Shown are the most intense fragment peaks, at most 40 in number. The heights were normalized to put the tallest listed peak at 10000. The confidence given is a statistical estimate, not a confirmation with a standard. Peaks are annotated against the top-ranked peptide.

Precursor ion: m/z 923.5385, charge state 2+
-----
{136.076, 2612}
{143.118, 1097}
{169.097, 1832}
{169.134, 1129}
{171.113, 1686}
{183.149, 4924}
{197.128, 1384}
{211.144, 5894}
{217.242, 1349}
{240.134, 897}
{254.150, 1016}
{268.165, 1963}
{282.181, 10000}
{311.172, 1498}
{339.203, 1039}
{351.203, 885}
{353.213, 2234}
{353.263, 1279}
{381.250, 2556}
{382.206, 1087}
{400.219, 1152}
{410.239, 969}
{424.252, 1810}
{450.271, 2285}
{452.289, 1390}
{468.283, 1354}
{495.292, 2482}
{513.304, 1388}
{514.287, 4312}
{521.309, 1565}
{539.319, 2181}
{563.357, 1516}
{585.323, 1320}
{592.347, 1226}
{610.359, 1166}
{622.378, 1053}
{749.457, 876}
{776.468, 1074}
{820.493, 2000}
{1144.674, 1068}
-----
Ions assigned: 514.29 = y5 | 585.32 = y6 +A | 513.30 = b6 | 610.36 = b7 +P | 254.15 = b3-H2O | 424.25 = b5-H2O | 495.29 = b6-H2O | 592.35 = b7-H2O | 776.47 = b9-H2O | 1144.67 = b13-H2O | 240.13 = int APA | 268.17 = int VAP | 282.18 = int API | 339.20 = int IGAP | 381.25 = int VAPL | 450.27 = int PIAPA | 468.28 = int PALSV | 539.32 = int PALSVA | 563.36 = int PIAPAL
Shortlist:
#1 LASIGAPIAPALSVAPLAVD | tentative, 60%

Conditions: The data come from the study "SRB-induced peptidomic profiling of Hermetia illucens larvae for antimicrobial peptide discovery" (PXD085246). The biological source of the sample is Hermetia illucens. The experiment did not involve protease digestion of the sample. Fragment spectra were generated by HCD and measured on Q Exactive HF-X.